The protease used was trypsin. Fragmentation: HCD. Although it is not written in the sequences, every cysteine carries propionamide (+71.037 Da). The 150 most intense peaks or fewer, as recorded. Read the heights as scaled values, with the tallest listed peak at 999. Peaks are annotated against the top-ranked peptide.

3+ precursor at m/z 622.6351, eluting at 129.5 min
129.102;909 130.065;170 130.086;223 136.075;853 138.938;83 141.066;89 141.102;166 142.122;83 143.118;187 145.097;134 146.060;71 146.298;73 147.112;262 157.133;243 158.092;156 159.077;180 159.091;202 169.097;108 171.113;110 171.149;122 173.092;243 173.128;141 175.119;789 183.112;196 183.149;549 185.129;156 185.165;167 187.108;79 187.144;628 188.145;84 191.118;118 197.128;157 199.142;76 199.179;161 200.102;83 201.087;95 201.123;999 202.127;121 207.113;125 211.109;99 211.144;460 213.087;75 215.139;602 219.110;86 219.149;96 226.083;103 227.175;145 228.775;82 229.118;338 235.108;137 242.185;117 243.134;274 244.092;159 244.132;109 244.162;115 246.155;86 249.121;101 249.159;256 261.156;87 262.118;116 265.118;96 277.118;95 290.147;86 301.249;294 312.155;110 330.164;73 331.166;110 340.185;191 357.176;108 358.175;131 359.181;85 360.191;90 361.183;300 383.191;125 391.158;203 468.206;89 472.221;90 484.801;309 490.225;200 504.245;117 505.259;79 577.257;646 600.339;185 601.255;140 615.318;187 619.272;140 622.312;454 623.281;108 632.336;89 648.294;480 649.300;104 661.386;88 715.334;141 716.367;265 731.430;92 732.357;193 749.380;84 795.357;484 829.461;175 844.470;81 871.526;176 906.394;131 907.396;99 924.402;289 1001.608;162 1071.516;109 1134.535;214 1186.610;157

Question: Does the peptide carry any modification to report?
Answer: The answer is no.

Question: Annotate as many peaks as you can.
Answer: 158.092 y1-NH3, 175.119 y1, 201.123 a2, 202.127 a2+i, 211.109 b2-H2O, 229.118 b2, 290.147 y2, 340.185 internal ELP, 357.176 internal NEL, 358.175 b3-H2O, 361.183 y3, 391.158 internal FNE, 472.221 b4-H2O, 490.225 b4, 504.245 internal FNEL, 577.257 y5, 601.255 b5-H2O, 615.318 y11-H2O(2+), 619.272 b5, 648.294 y6, 649.300 y6+i, 715.334 b6-NH3, 732.357 b6, 795.357 y7, 906.394 y8-H2O, 907.396 y8-H2O+i, 924.402 y8, 1134.535 y10

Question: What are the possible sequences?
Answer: EVFNELPLEFASEADR - 99%

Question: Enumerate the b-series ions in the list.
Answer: b2, b4, b5 and b6.